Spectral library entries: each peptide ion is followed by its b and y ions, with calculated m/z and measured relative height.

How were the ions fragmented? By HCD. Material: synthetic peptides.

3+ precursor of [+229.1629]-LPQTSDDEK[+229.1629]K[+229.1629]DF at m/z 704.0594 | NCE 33
• 343.254  84 = b(1)
• 440.307  1 = b(2)
• 498.318  10 = y(4)++
• 562.839  38 = y(5)++
• 568.366  3 = b(3)
• 620.353  29 = y(6)++
• 638.371  4 = y(3)
• 669.413  1 = b(4)
• 677.866  3 = y(7)++
• 721.382  4 = y(8)++
• 736.904  2 = b(9)++
• 771.906  10 = y(9)++
• 835.935  4 = y(10)++
• 871.472  10 = b(6)
• 884.462  100 = y(11)++
• 986.499  10 = b(7)
• 995.629  1 = y(4)
• 1115.542  1 = b(8)
• 1124.672  1 = y(5)
• 1239.698  1 = y(6)
• 1441.757  1 = y(8)
• 1542.805  1 = y(9)

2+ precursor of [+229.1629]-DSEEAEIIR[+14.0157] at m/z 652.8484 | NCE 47
• 189.135  100 = y(1)
• 302.219  9 = y(2)
• 345.197  32 = b(1)
• 415.303  17 = y(3)
• 432.229  12 = b(2)
• 544.345  2 = y(4)
• 561.272  32 = b(3)
• 615.382  12 = y(5)
• 690.314  68 = b(4)
• 744.425  5 = y(6)
• 761.352  48 = b(5)
• 873.468  1 = y(7)
• 890.394  54 = b(6)
• 960.500  13 = y(8)
• 1003.478  3 = b(7)

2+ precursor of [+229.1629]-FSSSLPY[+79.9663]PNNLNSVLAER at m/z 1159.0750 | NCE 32
• 175.119  23 = y(1)
• 304.162  6 = y(2)
• 375.199  12 = y(3)
• 377.239  24 = b(1)
• 464.271  16 = b(2)
• 488.283  13 = y(4)
• 551.303  19 = b(3)
• 587.351  5 = y(5)
• 638.335  58 = b(4)
• 674.383  8 = y(6)
• 751.419  100 = b(5)
• 783.869  6 = y(13)++
• 788.426  9 = y(7)
• 840.411  2 = y(14)++
• 848.472  4 = b(6)
• 901.510  6 = y(8)
• 1015.553  5 = y(9)
• 1091.501  18 = b(7)
• 1129.596  1 = y(10)
• 1226.649  29 = y(11)
• 1302.597  2 = b(9)
• 1416.640  2 = b(10)
• 1529.724  2 = b(11)
• 1566.731  56 = y(13)
• 1643.767  2 = b(12)
• 1679.815  6 = y(14)
• 1766.847  3 = y(15)
• 1853.879  3 = y(16)
• 1940.911  4 = y(17)
• 1942.951  2 = b(15)

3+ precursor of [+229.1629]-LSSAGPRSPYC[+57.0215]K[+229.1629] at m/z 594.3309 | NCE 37
• 268.657  2 = y(2)++
• 343.254  36 = b(1)
• 350.189  3 = y(3)++
• 376.276  42 = y(1)
• 398.715  27 = y(4)++
• 430.286  17 = b(2)
• 442.231  10 = y(5)++
• 449.769  58 = b(7)++
• 493.285  18 = b(8)++
• 517.318  25 = b(3)
• 536.306  66 = y(2)
• 568.808  9 = y(7)++
• 588.355  57 = b(4)
• 597.319  9 = y(8)++
• 623.343  7 = b(10)++
• 632.837  10 = y(9)++
• 645.377  72 = b(5)
• 676.353  15 = y(10)++
• 699.370  39 = y(3)
• 703.358  8 = b(11)++
• 719.869  73 = y(11)++
• 742.430  4 = b(6)
• 796.422  100 = y(4)
• 883.455  43 = y(5)
• 898.531  3 = b(7)
• 985.563  2 = b(8)

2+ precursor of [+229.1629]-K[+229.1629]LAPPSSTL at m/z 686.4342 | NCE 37
• 132.102  5 = y(1)
• 233.150  18 = y(2)
• 320.182  2 = y(3)
• 434.805  58 = b(4)++
• 483.331  3 = b(5)++
• 504.266  16 = y(5)
• 526.847  42 = b(6)++
• 570.363  37 = b(7)++
• 587.428  40 = b(1)
• 601.319  100 = y(6)
• 620.887  18 = b(8)++
• 672.356  3 = y(7)
• 700.512  40 = b(2)
• 771.549  74 = b(3)
• 1052.687  3 = b(6)
• 1139.719  2 = b(7)

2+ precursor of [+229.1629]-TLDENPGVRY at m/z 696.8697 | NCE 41
• 182.081  3 = y(1)
• 296.166  5 = y(5)++
• 331.218  31 = b(1)
• 338.182  11 = y(2)
• 437.251  3 = y(3)
• 444.302  17 = b(2)
• 494.272  3 = y(4)
• 559.329  95 = b(3)
• 591.325  41 = y(5)
• 606.333  8 = b(9)++
• 705.368  39 = y(6)
• 802.414  100 = b(5)
• 834.410  78 = y(7)
• 899.467  17 = b(6)
• 949.437  16 = y(8)
• 956.489  31 = b(7)
• 1055.557  11 = b(8)
• 1062.521  18 = y(9)

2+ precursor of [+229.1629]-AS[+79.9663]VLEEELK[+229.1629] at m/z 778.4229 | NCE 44
• 301.207  90 = b(1)
• 376.276  100 = y(1)
• 468.206  8 = b(2)
• 489.360  56 = y(2)
• 567.274  3 = b(3)
• 618.402  28 = y(3)
• 680.358  3 = b(4)
• 747.445  22 = y(4)
• 876.488  16 = y(5)
• 989.572  14 = y(6)
• 1088.640  4 = y(7)

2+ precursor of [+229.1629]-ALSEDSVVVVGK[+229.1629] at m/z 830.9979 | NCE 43
• 301.207  100 = b(1)
• 376.276  23 = y(1)
• 414.291  42 = b(2)
• 415.289  5 = y(6)++
• 433.297  60 = y(2)
• 501.323  20 = b(3)
• 532.366  36 = y(3)
• 630.366  16 = b(4)
• 631.434  18 = y(4)
• 730.502  13 = y(5)
• 745.393  66 = b(5)
• 829.571  3 = y(6)
• 832.425  56 = b(6)
• 916.603  4 = y(7)
• 931.493  30 = b(7)
• 1030.562  20 = b(8)
• 1129.630  5 = b(9)
• 1228.699  1 = b(10)
• 1247.704  1 = y(10)